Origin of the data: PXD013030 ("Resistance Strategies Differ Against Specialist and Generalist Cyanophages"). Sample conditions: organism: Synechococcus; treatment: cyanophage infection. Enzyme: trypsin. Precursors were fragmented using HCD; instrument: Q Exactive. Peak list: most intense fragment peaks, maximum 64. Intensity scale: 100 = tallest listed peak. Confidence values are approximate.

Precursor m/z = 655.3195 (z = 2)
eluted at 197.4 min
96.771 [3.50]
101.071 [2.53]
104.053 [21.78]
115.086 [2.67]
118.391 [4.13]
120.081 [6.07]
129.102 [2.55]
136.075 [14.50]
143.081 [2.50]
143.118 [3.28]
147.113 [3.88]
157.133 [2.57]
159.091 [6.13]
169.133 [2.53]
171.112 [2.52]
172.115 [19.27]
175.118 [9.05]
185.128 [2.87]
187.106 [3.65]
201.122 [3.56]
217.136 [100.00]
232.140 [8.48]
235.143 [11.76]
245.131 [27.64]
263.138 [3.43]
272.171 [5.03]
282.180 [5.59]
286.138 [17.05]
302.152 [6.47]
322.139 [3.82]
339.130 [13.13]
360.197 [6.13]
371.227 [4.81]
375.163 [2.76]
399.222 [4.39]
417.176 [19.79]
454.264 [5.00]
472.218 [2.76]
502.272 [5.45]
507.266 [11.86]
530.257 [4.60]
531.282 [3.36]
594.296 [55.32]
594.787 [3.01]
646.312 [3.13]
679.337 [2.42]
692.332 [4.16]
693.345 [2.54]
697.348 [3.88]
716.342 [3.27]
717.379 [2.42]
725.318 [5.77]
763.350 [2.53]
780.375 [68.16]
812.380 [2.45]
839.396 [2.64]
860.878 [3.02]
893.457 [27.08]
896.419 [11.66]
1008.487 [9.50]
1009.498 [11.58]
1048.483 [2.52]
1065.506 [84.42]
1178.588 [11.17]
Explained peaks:
  175.118 y1
  232.140 y2
  360.197 y3
  507.266 y4
  594.296 y5
  780.375 y6
  893.457 y7
  1008.487 y8
  1065.506 y9
  1178.588 y10
  245.131 b2
  302.152 b3
  417.176 b4
  530.257 b5
  716.342 b6
  763.350 y6-17
  1048.483 y9-17
  217.136 a2
  646.312 p-18^2+
  143.118 LG-28 internal
  171.112 LG internal
  286.138 LGD internal
  399.222 LGDL internal
  472.218 GDLW internal
  101.071 imm(Q)
  104.053 imm(M)
  120.081 imm(F)
  159.091 imm(W)
  1009.498 y8 isotope
Candidate sequences:
- MLGDLWSFQGR (near certain, 99%)
Formula: C59H88N16O16S
Theoretical neutral mass: 1308.6285 Da
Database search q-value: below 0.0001
Measured neutral mass: 1308.624 Da
Residues the ladder does not order: none